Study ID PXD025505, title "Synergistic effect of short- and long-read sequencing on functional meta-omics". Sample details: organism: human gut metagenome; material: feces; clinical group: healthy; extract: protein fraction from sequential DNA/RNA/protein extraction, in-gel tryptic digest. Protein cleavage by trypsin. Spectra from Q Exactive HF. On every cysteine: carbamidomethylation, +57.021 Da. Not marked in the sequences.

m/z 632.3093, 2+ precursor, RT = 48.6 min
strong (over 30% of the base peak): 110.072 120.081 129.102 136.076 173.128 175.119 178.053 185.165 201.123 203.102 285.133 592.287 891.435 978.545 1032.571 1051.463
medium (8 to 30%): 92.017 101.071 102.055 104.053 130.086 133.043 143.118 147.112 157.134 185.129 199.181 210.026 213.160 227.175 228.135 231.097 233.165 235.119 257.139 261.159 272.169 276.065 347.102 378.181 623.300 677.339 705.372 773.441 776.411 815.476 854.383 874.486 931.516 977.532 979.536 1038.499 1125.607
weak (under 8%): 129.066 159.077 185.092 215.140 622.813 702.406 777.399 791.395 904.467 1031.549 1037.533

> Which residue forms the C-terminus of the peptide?
Arginine (R)

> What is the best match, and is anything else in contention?
LVCDAINTAMR [99%]

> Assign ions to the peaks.
- y1, 175.119
- y5, 592.287
- y6, 705.372
- y7, 776.411
- y8, 891.435
- y9, 1051.463
- b2, 213.160
- a2, 185.165
- int. CDA, 347.102
- M immonium, 104.053
- C(cam) immonium, 133.043

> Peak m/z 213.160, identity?
That peak, m/z 213.160, is b2: the first 2 residues (LV), charge 1+.

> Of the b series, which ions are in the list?
b2.